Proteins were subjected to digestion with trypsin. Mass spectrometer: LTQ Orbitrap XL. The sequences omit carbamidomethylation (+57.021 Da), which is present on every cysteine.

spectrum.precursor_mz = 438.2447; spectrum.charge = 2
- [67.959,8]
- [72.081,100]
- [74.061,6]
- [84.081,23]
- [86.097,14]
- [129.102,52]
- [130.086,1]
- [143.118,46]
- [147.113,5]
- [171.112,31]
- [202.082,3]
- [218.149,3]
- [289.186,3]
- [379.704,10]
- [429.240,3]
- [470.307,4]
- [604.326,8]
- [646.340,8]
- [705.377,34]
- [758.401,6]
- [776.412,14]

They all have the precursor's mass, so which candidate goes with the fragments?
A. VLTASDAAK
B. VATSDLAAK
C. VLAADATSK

Answer B: VATSDLAAK. Matched b and y ion counts: 4 for A, 7 for B and 2 for C.

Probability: 0.99
Peaks accounted for:
72.081,immonium V
74.061,immonium T
84.081,immonium K-NH3
86.097,immonium L/I
129.102,y1-H2O
130.086,y1-NH3
143.118,a2
147.113,y1
171.112,b2
218.149,y2
289.186,y3
379.704,y8-H2O^2+
429.240,precursor-H2O^2+
604.326,y6
705.377,y7
758.401,y8-H2O
776.412,y8